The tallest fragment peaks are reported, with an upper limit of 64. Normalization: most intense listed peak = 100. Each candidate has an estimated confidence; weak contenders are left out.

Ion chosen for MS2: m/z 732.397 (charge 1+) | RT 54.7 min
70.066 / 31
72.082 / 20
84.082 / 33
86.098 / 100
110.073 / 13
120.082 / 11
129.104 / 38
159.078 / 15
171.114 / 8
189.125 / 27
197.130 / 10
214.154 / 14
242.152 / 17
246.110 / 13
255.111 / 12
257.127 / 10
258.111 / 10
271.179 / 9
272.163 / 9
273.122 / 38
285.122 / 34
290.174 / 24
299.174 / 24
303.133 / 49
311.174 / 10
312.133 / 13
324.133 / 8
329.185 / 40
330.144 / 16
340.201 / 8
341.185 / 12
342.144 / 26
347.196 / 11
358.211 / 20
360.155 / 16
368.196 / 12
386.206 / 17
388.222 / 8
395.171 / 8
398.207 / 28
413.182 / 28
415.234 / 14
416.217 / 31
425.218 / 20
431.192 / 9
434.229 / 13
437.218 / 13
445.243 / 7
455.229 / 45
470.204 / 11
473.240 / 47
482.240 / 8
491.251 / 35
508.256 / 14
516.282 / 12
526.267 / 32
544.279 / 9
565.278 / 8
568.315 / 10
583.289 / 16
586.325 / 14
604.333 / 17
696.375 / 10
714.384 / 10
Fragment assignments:
  189.125 y2
  290.174 y3
  347.196 y4
  434.229 y5
  491.251 y6
  604.333 y7
  242.152 b3
  299.174 b4
  386.206 b5
  544.279 b7
  171.114 y2-H2O
  272.163 y3-H2O
  329.185 y4-H2O
  416.217 y5-H2O
  473.240 y6-H2O
  586.325 y7-H2O
  368.196 b5-H2O
  425.218 b6-H2O
  526.267 b7-H2O
  583.289 b8-H2O
  214.154 a3
  271.179 a4
  358.211 a5
  516.282 a7
  714.384 parent-H2O
  159.078 int(GT)
  246.110 int(SGT)
  303.133 int(GSGT)
  86.098 imm(L/I)
Assignment: GAIGSGTGI
Probability correct: 99%
Other candidates: none in contention
Molecular formula: C30H53N9O12
Bond coverage: 6 of 8
Order taken from the database: G1-A2, G8-I9

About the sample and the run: Sample organism: Homo sapiens. Experimental condition: strain: HAP1; material: cultured cells; extract: HLA class I immunopeptides (W6/32 immunoprecipitation). No protease step here; the peptides were measured undigested. Which instrument and fragmentation? Q Exactive HF and HCD.